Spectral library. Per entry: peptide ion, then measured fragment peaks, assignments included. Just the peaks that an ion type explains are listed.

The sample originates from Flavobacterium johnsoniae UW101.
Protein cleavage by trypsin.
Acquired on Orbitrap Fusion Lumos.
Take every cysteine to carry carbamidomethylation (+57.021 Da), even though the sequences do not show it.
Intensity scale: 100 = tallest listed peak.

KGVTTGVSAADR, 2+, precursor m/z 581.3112
129.101: 66 [internal-GV-CO], 157.096: 4 [internal-GV], 158.092: 4 [y1-NH3], 169.096: 9 [b2-NH3], 175.118: 58 [y1], 186.122: 10 [b2], 257.195: 7 [a3], 267.180: 9 [b3-H2O],
268.164: 4 [b3-NH3], 285.191: 16 [b3], 361.180: 4 [y3], 368.228: 7 [b4-H2O], 386.238: 7 [b4], 432.218: 6 [y4], 487.283: 6 [b5], 519.249: 22 [y5],
572.306: 18 [precursor-H2O^2+], 572.802: 25 [precursor-NH3^2+], 618.315: 6 [y6], 643.374: 8 [b7], 675.339: 55 [y7], 776.385: 60 [y8], 859.416: 5 [y9-H2O], 877.432: 100 [y9],
976.501: 24 [y10], 987.506: 8 [b11], 988.507: 9 [b11 iso1], 1033.522: 86 [y11]
Conf.: near certain, 99%

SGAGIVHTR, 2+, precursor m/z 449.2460
101.070: 2 [internal-GA-CO], 110.070: 7 [imm. H], 117.065: 10 [a2], 129.065: 3 [internal-GA], 143.117: 11 [internal-GI-CO], 145.060: 49 [b2], 171.112: 5 [internal-GI], 175.118: 16 [y1],
186.086: 6 [internal-GAG], 198.086: 4 [b3-H2O], 216.096: 12 [b3], 255.107: 6 [b4-H2O], 256.649: 17 [y4^2+], 273.118: 33 [b4], 276.165: 17 [y2], 313.190: 4 [y5^2+],
341.702: 20 [y6^2+], 358.206: 19 [a5], 368.190: 4 [b5-H2O], 377.220: 11 [y7^2+], 386.202: 6 [b5], 395.213: 5 [y3-H2O], 396.197: 5 [y3-NH3], 405.729: 10 [y8^2+],
407.237: 4 [internal-GIVH], 413.223: 51 [y3], 440.242: 6 [precursor-H2O^2+], 495.263: 6 [y4-NH3], 512.291: 100 [y4], 625.374: 24 [y5], 665.370: 6 [y6-NH3], 682.395: 68 [y6],
753.432: 25 [y7], 810.455: 10 [y8]
Conf.: near certain, 99%

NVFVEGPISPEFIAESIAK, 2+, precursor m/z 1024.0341
183.148: 12 [internal-PI-CO], 186.123: 79 [a2], 211.143: 3 [internal-PI], 214.117: 77 [b2], 218.149: 11 [y2], 219.148: 30 [internal-VF-CO], 227.102: 11 [internal-PE], 229.117: 4 [internal-VE],
247.143: 21 [internal-VF], 298.175: 8 [internal-PIS], 314.133: 7 [internal-SPE], 333.190: 4 [a3], 343.175: 8 [b3-H2O], 344.159: 8 [b3-NH3], 355.196: 6 [internal-GPIS], 361.185: 100 [b3],
374.169: 28 [internal-PEF], 376.185: 7 [internal-FVE], 383.190: 5 [internal-VEGP], 418.264: 16 [y4], 433.206: 6 [internal-FVEG], 460.254: 10 [b4], 461.201: 11 [internal-SPEF], 487.253: 14 [internal-PEFI],
547.305: 12 [y5], 558.289: 9 [internal-PEFIA], 618.342: 26 [y6], 671.336: 7 [internal-PISPEF], 687.330: 11 [internal-PEFIAE], 731.425: 11 [y7], 878.492: 12 [y8], 1104.585: 46 [y10],
1191.617: 28 [y11], 1401.750: 17 [y13], 1458.771: 22 [y14], 1569.799: 5 [y15-H2O], 1587.812: 10 [y15]
Conf.: near certain, 99%

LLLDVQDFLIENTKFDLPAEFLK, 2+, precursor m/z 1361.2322
199.179: 37 [a2], 215.102: 7 [internal-DV], 227.174: 54 [b2], 229.116: 8 [internal-LD], 244.092: 12 [internal-QD], 260.195: 7 [y2], 261.158: 7 [internal-FL], 298.138: 23 [internal-PAE],
328.185: 25 [internal-LDV], 340.258: 8 [b3], 342.201: 23 [internal-LLD], 343.159: 18 [internal-DVQ], 376.185: 20 [internal-DFL], 391.159: 11 [internal-QDF], 407.263: 29 [y3], 441.269: 22 [internal-LLDV],
445.206: 25 [internal-PAEF], 455.284: 42 [b4], 456.244: 7 [internal-LDVQ], 458.186: 12 [internal-DVQD], 504.243: 7 [internal-QDFL], 526.358: 10 [a5], 536.304: 9 [y4], 554.353: 9 [b5],
558.291: 16 [internal-PAEFL], 607.344: 7 [y5], 704.394: 100 [y6], 817.477: 49 [y7], 932.503: 11 [y8], 944.502: 23 [b8], 1079.571: 22 [y9], 1207.666: 12 [y10],
1308.710: 8 [y11], 1309.715: 9 [y11 iso1], 1405.726: 9 [y12-NH3], 1422.759: 10 [y12], 1533.782: 10 [y13-H2O], 1551.793: 27 [y13], 1664.875: 15 [y14]
Conf.: near certain, 99%

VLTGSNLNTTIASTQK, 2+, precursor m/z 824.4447
147.112: 11 [y1], 159.076: 12 [internal-TG], 185.164: 100 [a2], 202.081: 9 [internal-SN], 213.159: 65 [b2], 215.139: 12 [internal-LT], 216.096: 10 [internal-NT], 228.133: 11 [internal-NL],
230.113: 7 [internal-TQ], 246.107: 6 [internal-TGS], 257.160: 10 [y2-H2O], 258.144: 20 [y2-NH3], 259.104: 7 [internal-GSN], 275.170: 12 [y2], 314.205: 7 [b3], 342.176: 15 [internal-NLN],
360.149: 11 [internal-TGSN], 376.217: 25 [y3], 445.238: 17 [y4-H2O], 463.249: 47 [y4], 534.286: 91 [y5], 647.370: 30 [y6], 748.416: 43 [y7], 849.464: 42 [y8],
945.498: 8 [y9-H2O], 946.482: 13 [y9-NH3], 963.506: 70 [y9], 1076.586: 30 [y10], 1190.629: 20 [y11], 1277.653: 10 [y12], 1334.685: 23 [y13], 1435.730: 29 [y14]
Conf.: near certain, 99%

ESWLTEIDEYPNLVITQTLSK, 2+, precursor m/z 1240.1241
159.091: 100 [imm. W], 197.127: 10 [internal-LT-H2O], 212.102: 21 [internal-PN], 213.086: 8 [internal-TE-H2O], 215.138: 16 [internal-LT], 230.112: 13 [internal-TQ], 231.097: 13 [internal-TE], 234.144: 16 [y2],
245.076: 8 [internal-DE], 272.173: 8 [internal-WL-CO], 274.117: 17 [internal-SW], 300.169: 7 [internal-WL], 313.150: 10 [internal-TQT-H2O], 325.186: 46 [internal-PNL], 326.170: 12 [internal-LTE-H2O], 331.160: 9 [internal-TQT],
344.180: 14 [internal-LTE], 347.227: 8 [y3], 358.159: 9 [internal-EID], 383.205: 12 [internal-WLT-H2O], 385.149: 71 [b3-H2O], 387.200: 7 [internal-SWL], 401.217: 10 [internal-WLT], 403.159: 30 [b3],
424.254: 35 [internal-PNLV], 444.243: 10 [internal-ITQT], 448.275: 20 [y4], 459.205: 7 [internal-TEID], 488.248: 17 [internal-SWLT], 498.232: 12 [b4-H2O], 537.337: 23 [internal-PNLVI], 576.333: 18 [y5],
599.279: 27 [b5-H2O], 617.291: 8 [b5], 638.385: 10 [internal-PNLVIT], 659.371: 12 [y6-H2O], 677.380: 80 [y6], 728.321: 23 [b6-H2O], 746.333: 10 [b6], 790.463: 57 [y7],
841.404: 7 [b7-H2O], 889.533: 20 [y8], 1195.693: 7 [y11-H2O], 1213.707: 87 [y11], 1376.763: 24 [y12], 1505.818: 10 [y13], 1620.834: 18 [y14], 1733.911: 10 [y15]
Conf.: near certain, 99%